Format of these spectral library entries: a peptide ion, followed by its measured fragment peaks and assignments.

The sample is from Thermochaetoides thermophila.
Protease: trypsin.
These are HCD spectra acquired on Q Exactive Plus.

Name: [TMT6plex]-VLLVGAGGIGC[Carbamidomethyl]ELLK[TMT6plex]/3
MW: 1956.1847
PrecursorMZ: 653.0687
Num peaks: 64
133.043 5 Imm-C(cam)
143.118 3
159.091 3
173.469 8
186.087 3 GAG internal
199.071 3
201.032 2
218.059 9 GC[Carbamidomethyl] internal
230.169 10 tag ion
243.108 2 GAGG internal
256.092 5
263.138 21
290.079 7 C[Carbamidomethyl]E internal
329.237 5 b(1)
347.101 10 GC[Carbamidomethyl]E internal
356.251 6
375.271 3
376.274 65 y(1)
391.769 9
403.163 3 C[Carbamidomethyl]EL internal
420.280 14
442.321 11 b(2)
448.790 10
460.185 4 IGC[Carbamidomethyl]E internal
488.355 3
489.358 67 y(2)
505.332 4
524.838 3
533.845 3
555.405 24 b(3)
564.853 5
587.322 3
601.439 2
602.442 41 y(3)
621.396 11
647.064 3 precursor-H2O^3
669.372 3
711.495 29 b(5)
713.473 5 y(4)-H2O
725.365 2
731.485 26 y(4)
734.443 4
758.378 2
762.954 17
771.442 3
773.399 4
782.532 20 b(6)
798.490 8
812.487 13
813.477 3
834.011 3
839.554 19 b(7)
848.006 9
891.515 15 y(5)
895.575 4
896.575 100 b(8)
904.533 3
930.523 3 y(6)-H2O
948.537 47 y(6)
981.664 5 a(9)
1009.658 20 b(9)
1013.520 4
1066.679 14 b(10)
1355.752 4 b(12)
How sure: confident

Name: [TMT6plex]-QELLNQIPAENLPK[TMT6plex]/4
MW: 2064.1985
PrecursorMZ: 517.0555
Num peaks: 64
102.055 1 Imm-E
132.076 2
141.102 5 PA-CO internal
169.097 10 PA internal
200.139 1 LN-CO internal
226.082 3 EN-H2O internal
228.134 3 LN internal
230.170 5 tag ion
237.167 21 y(2)^2
243.108 6 NQ internal
244.092 2 EN internal
270.144 1
298.139 12 PAE internal
300.681 2
315.129 2 AEN internal
339.165 2
356.192 2 LNQ internal
357.222 3
367.160 3
376.275 16 y(1)
384.187 3
395.155 2
412.182 19 PAEN internal
414.244 3
422.757 2
456.338 2
459.276 1 a(2)
469.761 1
472.325 4
473.327 100 y(2)
475.240 1
478.273 10
480.243 1
487.270 16 b(2)
490.783 2 y(7)-NH3^2
497.271 4
499.297 6 y(7)^2
503.791 1
508.238 1
512.305 1
525.266 7 PAENL internal
534.815 2
555.839 1 y(8)^2
572.359 2 a(3)
582.344 1 b(3)-H2O
586.412 3 y(3)
599.352 1
600.354 30 b(3)
604.283 2
685.444 1 a(4)
700.455 3 y(4)
713.439 21 b(4)
827.482 9 b(5)
831.446 2
844.508 2
900.534 2 y(6)
927.545 2 a(6)
938.514 2 b(6)-NH3
955.540 23 b(6)
997.587 2 y(7)
1023.604 1
1040.630 1 a(7)
1051.598 3 b(7)-NH3
1068.624 16 b(7)
How sure: confident

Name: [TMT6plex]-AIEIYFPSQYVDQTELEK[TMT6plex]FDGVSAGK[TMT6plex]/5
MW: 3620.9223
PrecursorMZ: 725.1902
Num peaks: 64
120.080 63 Imm-F
136.075 47 Imm-Y
149.556 15
149.569 6
159.076 7 SA internal
173.464 6
185.092 6 PS internal
227.102 6
230.170 22 tag ion
248.181 6
276.166 5
295.139 14 PSQ-H2O internal
301.206 5 b(1)
313.150 16 PSQ internal
376.274 27 y(1)
399.713 6
414.290 6 b(2)
433.296 67 y(2)
448.218 6
458.281 5
476.213 14 PSQY internal
487.308 5 y(3)-NH3
489.358 5
504.333 26 y(3)
543.333 46 b(3)
575.281 10 PSQYV internal
586.338 12
591.365 59 y(4)
620.357 5 K[TMT6plex]FD internal
628.422 7 a(4)
649.333 6
656.417 87 b(4)
658.355 6
683.907 13 y(9)^2
690.310 7 PSQYVD internal
715.381 18
747.456 20 y(6)
748.430 19 y(10)^2
778.376 9
791.489 10 a(5)
796.479 6
798.416 14
802.449 10
804.971 23 y(11)^2
806.421 6
816.428 24
819.481 100 b(5)
856.498 5
862.486 13 y(7)
869.492 13 y(12)^2
891.459 11
920.015 14 y(13)^2
929.512 14
938.553 6 a(6)
966.548 51 b(6)
984.050 5 y(14)^2
1009.552 8 y(8)
1020.498 7
1032.553 5 y(15)-H2O^2
1041.558 16 y(15)^2
1057.572 14
1091.092 6 y(16)^2
1117.553 56
1172.625 5 y(17)^2
How sure: confident

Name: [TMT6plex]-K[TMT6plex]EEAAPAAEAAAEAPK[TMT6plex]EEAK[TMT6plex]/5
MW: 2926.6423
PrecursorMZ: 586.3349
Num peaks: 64
102.055 8 Imm-E
143.081 4 AA internal
169.097 3 AP internal
173.092 3 EA-CO internal
173.463 3
173.472 2
201.087 12 EA internal
230.170 10 tag ion
240.134 3 AAP internal
248.180 6
272.124 6 EAA internal
369.176 4 EAAP internal
376.275 8 y(1)
387.239 5 y(6)^3
409.576 3
423.259 3 b(3)^2
447.312 8 y(2)
452.589 5
458.778 5 b(4)^2
468.780 16
476.268 3
480.801 2
493.795 3
494.296 32 b(5)^2
531.831 4 y(5)^2
542.822 6 b(6)^2
564.344 4
564.853 3
570.330 6
570.581 32
570.832 23
576.355 4 y(3)
577.840 5
578.341 67 b(7)^2
579.853 9
580.357 91 y(6)^2
599.861 4
613.358 5
613.859 66 b(8)^2
615.875 30 y(7)^2
664.385 6
671.392 6 y(8)-H2O^2
672.382 8
677.880 8
678.381 100 b(9)^2
680.396 33 y(8)^2
704.382 5
705.394 7 y(4)
708.064 5
713.400 6 PK[TMT6plex]EE internal
713.899 39 b(10)^2
715.915 38 y(9)^2
729.399 4
749.418 12 b(11)^2
751.433 20 y(10)^2
784.936 3 b(12)^2
785.438 4 b(12)^2 isotope
786.953 10 y(11)^2
799.936 2
800.445 3
800.941 4
987.585 10 b(5)
1001.580 2
1002.582 6
How sure: confident